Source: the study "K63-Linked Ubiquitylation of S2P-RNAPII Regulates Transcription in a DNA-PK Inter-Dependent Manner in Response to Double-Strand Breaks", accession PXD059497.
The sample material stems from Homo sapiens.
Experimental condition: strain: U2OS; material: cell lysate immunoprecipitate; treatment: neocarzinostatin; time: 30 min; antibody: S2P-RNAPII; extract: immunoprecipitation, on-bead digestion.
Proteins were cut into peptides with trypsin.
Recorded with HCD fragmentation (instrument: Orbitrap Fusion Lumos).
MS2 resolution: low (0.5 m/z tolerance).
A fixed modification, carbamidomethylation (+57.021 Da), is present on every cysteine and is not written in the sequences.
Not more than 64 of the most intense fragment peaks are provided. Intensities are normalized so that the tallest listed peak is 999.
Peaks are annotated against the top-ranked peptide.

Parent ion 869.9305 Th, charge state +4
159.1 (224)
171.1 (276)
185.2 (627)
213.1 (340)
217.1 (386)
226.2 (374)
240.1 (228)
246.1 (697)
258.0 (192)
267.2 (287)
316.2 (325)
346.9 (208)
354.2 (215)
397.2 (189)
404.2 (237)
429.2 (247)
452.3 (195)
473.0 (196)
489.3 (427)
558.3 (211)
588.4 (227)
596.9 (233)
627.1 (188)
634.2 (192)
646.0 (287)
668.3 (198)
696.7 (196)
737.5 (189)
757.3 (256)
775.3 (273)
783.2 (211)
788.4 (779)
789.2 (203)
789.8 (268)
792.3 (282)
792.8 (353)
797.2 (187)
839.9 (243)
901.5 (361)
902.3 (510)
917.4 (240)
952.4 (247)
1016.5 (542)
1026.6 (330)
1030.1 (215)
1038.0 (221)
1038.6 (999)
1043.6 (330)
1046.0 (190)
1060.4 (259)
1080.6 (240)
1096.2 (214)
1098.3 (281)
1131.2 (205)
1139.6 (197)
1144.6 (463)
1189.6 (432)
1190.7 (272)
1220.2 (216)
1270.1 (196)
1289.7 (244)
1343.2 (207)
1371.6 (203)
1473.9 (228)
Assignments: 159.1 immonium W, 217.1 b2, 246.1 y2, 489.3 y4, 588.4 y5, 775.3 b7-H2O, 788.4 y7, 789.2 y7 13C, 792.3 y20+++ or y14-H2O++, 901.5 y8, 1016.5 y9, 1371.6 y12
Top candidate: TDPQGFFFYWTDQNKETELLDLSLVKDAR (prob. 90%)
Molecular formula: C159H234N38O50
Backbone bonds with an ion: 8 of 28
Protein's organism: Homo sapiens
Order taken from the database: T1-D2, P3-T17, E18-L20, S23-L24, K26-D27, A28-R29